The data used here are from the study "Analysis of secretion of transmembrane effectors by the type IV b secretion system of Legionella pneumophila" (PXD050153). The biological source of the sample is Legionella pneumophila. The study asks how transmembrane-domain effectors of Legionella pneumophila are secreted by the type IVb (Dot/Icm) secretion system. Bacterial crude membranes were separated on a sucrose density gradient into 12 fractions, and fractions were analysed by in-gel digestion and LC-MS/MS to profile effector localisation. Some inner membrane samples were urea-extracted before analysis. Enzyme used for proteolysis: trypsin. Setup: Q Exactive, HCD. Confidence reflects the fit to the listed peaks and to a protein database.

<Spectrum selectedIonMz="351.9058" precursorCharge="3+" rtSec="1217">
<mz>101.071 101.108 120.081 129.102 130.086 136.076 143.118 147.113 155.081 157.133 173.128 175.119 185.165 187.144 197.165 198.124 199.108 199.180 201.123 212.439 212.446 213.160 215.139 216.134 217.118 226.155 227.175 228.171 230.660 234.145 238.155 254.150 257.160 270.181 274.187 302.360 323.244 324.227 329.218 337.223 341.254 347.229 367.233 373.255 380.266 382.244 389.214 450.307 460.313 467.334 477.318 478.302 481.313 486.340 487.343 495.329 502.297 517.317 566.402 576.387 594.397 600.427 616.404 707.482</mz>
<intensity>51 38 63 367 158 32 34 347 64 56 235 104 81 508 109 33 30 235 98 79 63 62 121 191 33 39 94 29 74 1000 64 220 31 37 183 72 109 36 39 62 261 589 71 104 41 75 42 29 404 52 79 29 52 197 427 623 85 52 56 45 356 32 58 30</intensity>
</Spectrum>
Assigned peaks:
y2+ 234.145
b5+ 495.329
y3+ 347.229
y4+ 460.313
y1-H2O+ 129.102
b6+ 594.397
y1+ 147.113
b3+ 341.254
int IS-CO 173.128
int II-CO 199.180
int PGV 254.150
y2-H2O+ 216.134
y1-NH3+ 130.086
b3-H2O+ 323.244
int IS 201.123
int II 227.175
int VI-CO 185.165
b5-H2O+ 477.318
y4++ 230.660
int VIPG 367.233
int PG 155.081
int VI 213.160
y6+ 616.404
a6+ 566.402
a5+ 467.334
b6-H2O+ 576.387
y3-H2O+ 329.218
a1+ 101.108
int GVI 270.181
b3-NH3+ 324.227
y2-NH3+ 217.118
b7+ 707.482
b5-NH3+ 478.302
b2+ 228.171
Candidates, best first:
1. KVIPGVIISK | almost certain
Molecular formula: C50H92N12O12; Theoretical neutral mass: 1052.6958 Da; Backbone bonds with an ion: 8 of 9; Measured neutral mass: 1052.696 Da; Order taken from the database: K1-V2